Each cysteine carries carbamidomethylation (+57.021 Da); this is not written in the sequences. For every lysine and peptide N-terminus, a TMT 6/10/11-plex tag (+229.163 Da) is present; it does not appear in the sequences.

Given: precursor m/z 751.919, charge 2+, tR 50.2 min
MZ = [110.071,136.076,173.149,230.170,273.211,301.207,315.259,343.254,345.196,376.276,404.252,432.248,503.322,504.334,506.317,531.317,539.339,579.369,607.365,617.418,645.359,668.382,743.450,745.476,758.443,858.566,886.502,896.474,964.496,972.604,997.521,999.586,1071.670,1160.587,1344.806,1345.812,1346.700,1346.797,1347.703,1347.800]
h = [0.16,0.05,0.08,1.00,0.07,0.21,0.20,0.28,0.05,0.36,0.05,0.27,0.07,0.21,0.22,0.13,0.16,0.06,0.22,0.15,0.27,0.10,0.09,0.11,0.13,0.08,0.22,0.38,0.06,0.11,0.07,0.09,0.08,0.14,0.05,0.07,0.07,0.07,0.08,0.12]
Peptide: IYTPMEYK
Probability: 99%
Share of listed intensity explained: 52% | Backbone bonds with an ion: 6 of 7 | From protein: Isocitrate dehydrogenase [NAD] subunit, mitochondrial (Idh3b, Q91VA7) | Location: 114-121
Fragment annotation: 376.28: y1 | 539.34: y2 | 668.38: y3 | 896.47: y5 | 997.52: y6 | 1160.59: y7 | 343.25: b1 | 506.32: b2 | 607.37: b3 | 964.50: b6 | 315.26: a1 | 579.37: a3 | 136.08: imm(Y) | 230.17: tag ion

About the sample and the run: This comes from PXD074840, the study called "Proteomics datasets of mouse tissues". Sample: Mus musculus. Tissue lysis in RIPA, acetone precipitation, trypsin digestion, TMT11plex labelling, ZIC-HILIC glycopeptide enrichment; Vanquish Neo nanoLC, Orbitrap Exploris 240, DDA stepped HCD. Protein cleavage by trypsin. The instrument was Orbitrap Exploris 240, and the fragmentation method was HCD.